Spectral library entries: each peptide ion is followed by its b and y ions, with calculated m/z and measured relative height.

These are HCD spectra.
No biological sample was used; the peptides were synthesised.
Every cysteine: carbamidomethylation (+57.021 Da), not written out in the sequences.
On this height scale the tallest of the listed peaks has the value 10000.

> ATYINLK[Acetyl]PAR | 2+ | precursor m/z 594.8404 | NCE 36
173.092   600 (b2)
175.119   1100 (y1)
336.155   500 (b3)
343.209   3701 (y3)
513.314   3101 (y4)
626.398   2800 (y5)
740.441   10000 (y6)
853.525   4099 (y7)
1016.589   2000 (y8)

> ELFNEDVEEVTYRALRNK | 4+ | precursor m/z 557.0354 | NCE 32
147.113   600 (y1)
243.134   600 (b2)
261.156   200 (y2)
374.224   200 (y9^3)
460.775   600 (y7^2)
493.276   200 (y12^3)
504.245   300 (b4)
511.299   3000 (y8^2)
560.833   3301 (y9^2)
612.646   100 (y15^3)
625.354   6201 (y10^2)
633.288   300 (b5)
689.875   10000 (y11^2)
739.410   3000 (y12^2)
748.315   900 (b6)
796.923   2200 (y13^2)
861.444   1300 (y14^2)
918.466   500 (y15^2)

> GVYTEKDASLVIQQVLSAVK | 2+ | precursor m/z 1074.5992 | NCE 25
246.181   1700 (y2)
317.218   1899 (y3)
404.250   3501 (y4)
421.208   3101 (b4)
517.334   2500 (y5)
550.251   2600 (b5)
744.461   2700 (y7)
766.901   1700 (b14^2)
793.373   5098 (b7)
799.977   3000 (y15^2)
816.436   2700 (b15^2)
864.410   4700 (b8)
864.499   1600 (y16^2)
872.520   5400 (y8)
915.023   4299 (y17^2)
951.442   3401 (b9)
985.604   10000 (y9)
996.554   2100 (y18^2)
1064.526   5801 (b10)
1084.672   7002 (y10)
1163.594   6699 (b11)
1197.757   3701 (y11)
1276.678   4399 (b12)
1284.789   5098 (y12)
1355.826   5898 (y13)
1404.737   2300 (b13)
1470.853   9800 (y14)
1598.948   3201 (y15)
1631.864   1500 (b15)
1727.990   2200 (y16)
1744.948   2100 (b16)

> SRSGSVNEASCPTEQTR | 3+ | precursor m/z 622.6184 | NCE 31
175.119   300 (y1)
244.140   100 (b2)
276.167   300 (y2)
344.672   400 (b7^2)
366.188   2200 (y6^2)
404.225   600 (y3)
409.194   1801 (b8^2)
444.712   500 (b9^2)
446.203   900 (y7^2)
475.226   500 (b5)
488.228   300 (b10^2)
533.268   700 (y4)
574.294   1500 (b6)
634.315   1200 (y5)
688.337   1801 (b7)
731.368   10000 (y6)
817.380   2600 (b8)
888.417   1300 (b9)
891.399   1899 (y7)
975.449   1100 (b10)
978.431   3101 (y8)
1049.468   600 (y9)
1135.480   600 (b11)
1178.511   100 (y10)

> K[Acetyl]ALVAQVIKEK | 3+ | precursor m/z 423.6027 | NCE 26
147.113   3401 (y1)
242.150   6401 (b2)
259.171   1000 (y4^2)
263.173   1899 (b5^2)
276.155   2300 (y2)
308.705   900 (y5^2)
327.203   600 (b6^2)
355.234   6499 (b3)
404.250   3999 (y3)
408.253   4299 (y7^2)
454.302   5898 (b4)
457.787   5601 (y8^2)
514.329   9902 (y9^2)
517.334   8701 (y4)
525.340   5298 (b5)
549.848   6401 (y10^2)
616.403   10000 (y5)
653.398   2800 (b6)
744.461   2300 (y6)
815.499   6099 (y7)

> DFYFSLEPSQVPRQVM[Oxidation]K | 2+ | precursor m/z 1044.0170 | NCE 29
147.113   200 (y1)
263.103   2800 (b2)
294.148   1100 (y2)
393.217   300 (y3)
426.166   5898 (b3)
573.234   1700 (b4)
593.324   1899 (y10^2)
657.845   500 (y11^2)
660.266   1600 (b5)
677.376   200 (y5)
714.387   500 (y12^2)
757.903   1100 (y13^2)
773.350   900 (b6)
774.429   4099 (y6)
831.438   1200 (y14^2)
873.497   1000 (y7)
902.393   1500 (b7)
912.969   700 (y15^2)
986.503   500 (y16^2)
1001.556   300 (y8)
1088.588   500 (y9)
1185.641   10000 (y10)
1313.605   200 (b11)
1314.683   1899 (y11)
1427.767   400 (y12)
1514.800   400 (y13)

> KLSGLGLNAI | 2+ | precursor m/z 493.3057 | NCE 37
132.102   9502 (y1)
203.139   4299 (y2)
242.186   1200 (b2)
278.676   200 (b6^2)
329.218   900 (b3)
386.240   800 (b4)
427.758   500 (b9^2)
499.324   2700 (b5)
556.345   10000 (b6)
669.429   6499 (b7)
783.472   6099 (b8)
854.509   1700 (b9)

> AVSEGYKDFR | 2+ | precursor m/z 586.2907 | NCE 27
171.113   1801 (b2)
175.119   300 (y1)
258.145   500 (b3)
322.187   10000 (y2)
387.187   100 (b4)
393.201   500 (y6^2)
437.214   400 (y3)
444.209   100 (b5)
457.722   600 (y7^2)
501.238   6499 (y8^2)
550.772   1100 (y9^2)
565.309   600 (y4)
607.272   200 (b6)
728.373   500 (y5)
785.394   2000 (y6)
850.394   4700 (b8)
914.437   700 (y7)
1001.469   3701 (y8)